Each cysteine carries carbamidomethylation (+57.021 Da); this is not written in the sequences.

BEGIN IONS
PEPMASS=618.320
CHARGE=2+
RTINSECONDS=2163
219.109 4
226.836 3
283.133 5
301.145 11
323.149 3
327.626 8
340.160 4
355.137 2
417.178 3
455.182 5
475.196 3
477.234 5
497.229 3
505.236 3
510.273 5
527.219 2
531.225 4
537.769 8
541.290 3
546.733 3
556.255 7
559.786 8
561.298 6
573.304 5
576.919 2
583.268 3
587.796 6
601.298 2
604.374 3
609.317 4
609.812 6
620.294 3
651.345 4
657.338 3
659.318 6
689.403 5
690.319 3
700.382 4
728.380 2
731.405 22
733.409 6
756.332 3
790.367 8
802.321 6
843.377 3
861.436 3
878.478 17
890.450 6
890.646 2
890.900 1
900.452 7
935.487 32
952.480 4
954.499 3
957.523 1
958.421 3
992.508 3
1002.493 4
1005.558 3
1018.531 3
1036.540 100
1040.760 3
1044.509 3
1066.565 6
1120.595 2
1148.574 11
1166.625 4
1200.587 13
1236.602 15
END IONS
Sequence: AQTGFGLDWLK
Est. probability: 99%
Elemental formula: C58H86N14O16 | Matched intensity: 50% | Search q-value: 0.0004 | Protein match: Asl1-like glycosyl hydrolase catalytic domain-containing protein (PDIGIT_LOCUS8105, A0A9W4XNK7) | Organism: Periconia digitata | Observed mass: 1234.625 Da
Matched peaks: b3-H2O = 283.133, b3 = 301.145, b4-H2O = 340.160, b5 = 505.236, y4 = 561.298, prec-H2O(2+) = 609.317, prec-NH3(2+) = 609.812, b7-H2O = 657.338, y6 = 731.405, b8 = 790.367, y7-NH3 = 861.436, y7 = 878.478, y8 = 935.487, b9-H2O = 958.421, y9-H2O = 1018.531, y9 = 1036.540

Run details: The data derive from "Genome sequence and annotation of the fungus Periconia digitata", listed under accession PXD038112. The sample derives from Periconia digitata. Enzyme used for proteolysis: trypsin. The measurements were made on timsTOF Pro.